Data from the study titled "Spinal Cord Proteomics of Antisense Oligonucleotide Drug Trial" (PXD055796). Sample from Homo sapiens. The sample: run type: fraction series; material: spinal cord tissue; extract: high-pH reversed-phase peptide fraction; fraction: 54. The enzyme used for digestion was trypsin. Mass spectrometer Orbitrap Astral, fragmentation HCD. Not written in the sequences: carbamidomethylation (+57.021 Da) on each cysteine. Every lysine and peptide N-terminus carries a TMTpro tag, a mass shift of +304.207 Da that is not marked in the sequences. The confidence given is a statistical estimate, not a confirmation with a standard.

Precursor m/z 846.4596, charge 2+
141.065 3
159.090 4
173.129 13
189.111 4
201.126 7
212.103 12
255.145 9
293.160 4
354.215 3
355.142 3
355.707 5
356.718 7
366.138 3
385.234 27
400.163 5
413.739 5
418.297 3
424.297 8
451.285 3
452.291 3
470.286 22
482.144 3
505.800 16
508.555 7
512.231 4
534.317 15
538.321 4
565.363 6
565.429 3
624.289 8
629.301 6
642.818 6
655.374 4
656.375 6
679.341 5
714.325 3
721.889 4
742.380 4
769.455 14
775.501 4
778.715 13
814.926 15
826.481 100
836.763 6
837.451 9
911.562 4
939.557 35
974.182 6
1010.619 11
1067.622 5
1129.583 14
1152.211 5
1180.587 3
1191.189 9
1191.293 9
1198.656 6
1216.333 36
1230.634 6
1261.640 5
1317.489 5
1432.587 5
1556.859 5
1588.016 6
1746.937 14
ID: FLFGGLAGMGATVF - confident, 99%
Modified residues: only the fixed ones
Chemical formula: C75[13C]7H123N15[15N]2O19S
Mass error: -1.8 ppm
Observed mass: 1690.905 Da
Specificity: one end was not made by the enzyme
Stretches of unproven order: F3-G4, G10-F14
Labelled peaks: 452.29: b(1); 565.36: b(2); 769.46: b(4); 826.48: b(5); 837.45: prec-H2O++; 911.56: a(6); 939.56: b(6); 1010.62: b(7); 1067.62: b(8); 1198.66: b(9)